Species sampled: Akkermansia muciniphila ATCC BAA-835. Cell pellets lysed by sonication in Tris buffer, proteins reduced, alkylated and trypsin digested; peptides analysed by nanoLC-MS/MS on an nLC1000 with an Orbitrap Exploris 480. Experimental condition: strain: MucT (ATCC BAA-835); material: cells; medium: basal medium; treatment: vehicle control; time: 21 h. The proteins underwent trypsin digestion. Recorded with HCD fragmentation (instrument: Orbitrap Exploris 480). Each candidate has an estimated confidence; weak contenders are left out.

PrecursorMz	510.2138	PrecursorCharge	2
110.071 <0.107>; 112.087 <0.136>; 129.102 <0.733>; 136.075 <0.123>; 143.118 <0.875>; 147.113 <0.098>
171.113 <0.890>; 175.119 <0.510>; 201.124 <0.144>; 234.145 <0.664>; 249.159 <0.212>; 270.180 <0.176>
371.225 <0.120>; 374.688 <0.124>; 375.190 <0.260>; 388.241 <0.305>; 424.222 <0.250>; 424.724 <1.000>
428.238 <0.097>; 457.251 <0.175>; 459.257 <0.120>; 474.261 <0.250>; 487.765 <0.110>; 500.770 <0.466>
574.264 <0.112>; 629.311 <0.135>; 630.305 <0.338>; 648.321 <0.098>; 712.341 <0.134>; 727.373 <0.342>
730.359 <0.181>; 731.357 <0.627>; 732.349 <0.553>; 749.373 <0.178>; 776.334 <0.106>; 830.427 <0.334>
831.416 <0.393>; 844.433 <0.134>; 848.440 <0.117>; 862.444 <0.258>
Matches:
#1 GGEGDM[Oxidation]GGAPR, good, 90%
Modifications: oxidation on M6 | Monoisotopic mass: 1018.4138 Da | Precursor mass error: -0.7 ppm | Bonds covered: 3 of 10 | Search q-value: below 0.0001
What each peak is:
ion	m/z
immonium R-NH3	112.087
y1+	175.119
y5+	457.251
y8-CH4SO+	712.341
y8+	776.334